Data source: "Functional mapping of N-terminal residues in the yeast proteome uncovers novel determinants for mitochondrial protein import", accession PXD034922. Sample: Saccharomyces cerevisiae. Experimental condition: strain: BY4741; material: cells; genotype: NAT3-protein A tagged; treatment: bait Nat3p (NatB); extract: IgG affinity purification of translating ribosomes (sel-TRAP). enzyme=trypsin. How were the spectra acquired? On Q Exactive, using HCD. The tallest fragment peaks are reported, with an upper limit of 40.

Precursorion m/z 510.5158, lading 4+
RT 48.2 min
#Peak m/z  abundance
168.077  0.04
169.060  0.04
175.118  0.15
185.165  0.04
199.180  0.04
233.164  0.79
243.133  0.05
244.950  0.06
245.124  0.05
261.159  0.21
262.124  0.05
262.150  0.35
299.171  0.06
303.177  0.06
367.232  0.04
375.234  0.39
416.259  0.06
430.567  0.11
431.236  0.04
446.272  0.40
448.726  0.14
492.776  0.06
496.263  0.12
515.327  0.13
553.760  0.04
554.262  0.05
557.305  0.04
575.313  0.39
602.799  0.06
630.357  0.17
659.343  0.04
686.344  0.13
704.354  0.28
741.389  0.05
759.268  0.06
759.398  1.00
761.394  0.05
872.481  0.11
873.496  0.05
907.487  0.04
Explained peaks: b2-H2O (168.077); b2-NH3 (169.060); y1 (175.118); int IE (243.133); y2-NH3 (245.124); y2 (262.150); b3 (299.171); y3 (375.234); y4 (446.272); b10-NH3++ (553.760); b10-NH3++ iso1 (554.262); y5-H2O (557.305); y5 (575.313); b11-H2O++ (602.799); b12-H2O++ (659.343); y6-H2O (686.344); y6 (704.354)
Peptide matches: {"QGLISEDHKDVIEEALSR": "90%"}
Mods: none; Theoretical neutral mass: 2038.0331 Da; Precursor mass error: +0.5 ppm; Cleavages seen: 7 of 17; Protein: U3 small nucleolar RNA-associated protein 7 (UTP7, P40055); Location: 535-552; Species: Saccharomyces cerevisiae; Precursor neutral mass: 2038.034 Da; Stretches of unproven order: Q1-L3, I4-I12
Probably co-isolated: FIEDVLRQ, 2+, precursor 510.28. Ions: b2 (261.159); y2 (303.177); y3 (416.259); y4 (515.327); y5 (630.357); y6 (759.398); y7 (872.481)